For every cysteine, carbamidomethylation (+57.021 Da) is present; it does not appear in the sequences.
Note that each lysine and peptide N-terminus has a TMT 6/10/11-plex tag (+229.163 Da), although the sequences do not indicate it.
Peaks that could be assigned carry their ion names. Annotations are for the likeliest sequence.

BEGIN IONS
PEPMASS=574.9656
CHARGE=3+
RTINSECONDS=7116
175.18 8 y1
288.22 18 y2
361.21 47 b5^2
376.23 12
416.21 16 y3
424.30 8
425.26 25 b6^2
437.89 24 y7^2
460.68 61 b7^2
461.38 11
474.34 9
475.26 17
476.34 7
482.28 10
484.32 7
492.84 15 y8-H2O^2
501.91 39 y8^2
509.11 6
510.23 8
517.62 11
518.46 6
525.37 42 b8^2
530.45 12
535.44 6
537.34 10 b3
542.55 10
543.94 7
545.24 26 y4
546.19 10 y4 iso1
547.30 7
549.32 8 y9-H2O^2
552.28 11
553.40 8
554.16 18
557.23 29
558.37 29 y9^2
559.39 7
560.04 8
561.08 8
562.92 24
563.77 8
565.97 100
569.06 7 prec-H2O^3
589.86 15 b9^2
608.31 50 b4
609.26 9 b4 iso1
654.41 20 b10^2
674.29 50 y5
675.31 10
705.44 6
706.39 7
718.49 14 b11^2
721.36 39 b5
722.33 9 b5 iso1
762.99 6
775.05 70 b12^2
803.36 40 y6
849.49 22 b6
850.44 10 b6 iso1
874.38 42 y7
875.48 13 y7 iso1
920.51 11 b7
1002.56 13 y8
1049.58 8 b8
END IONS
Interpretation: SGYAIQAEEEQLR (prob. 99%)
Formula: C71[13C]4H120N19[15N]O26
Calculated monoisotopic mass: 1721.8787 Da
Error: -2.2 ppm
Bonds covered: 10 of 12
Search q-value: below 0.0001
Precursor neutral mass: 1721.875 Da
Stretches of unproven order: S1-Y3

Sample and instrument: The sample was prepared from Rattus norvegicus. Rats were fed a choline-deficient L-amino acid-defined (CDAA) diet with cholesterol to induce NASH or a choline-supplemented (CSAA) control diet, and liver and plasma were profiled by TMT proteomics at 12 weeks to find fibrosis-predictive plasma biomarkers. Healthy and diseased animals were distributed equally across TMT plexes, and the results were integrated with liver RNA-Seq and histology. Sample details: strain: Han Wistar (RjHan:WI); time: 12 weeks on diet; diet: CDAA and CSAA animals mixed in one TMT plex. Proteins were proteolysed with trypsin. Fragmentation: CID; instrument: Orbitrap Fusion Lumos. Fragment tolerance: 0.5 m/z.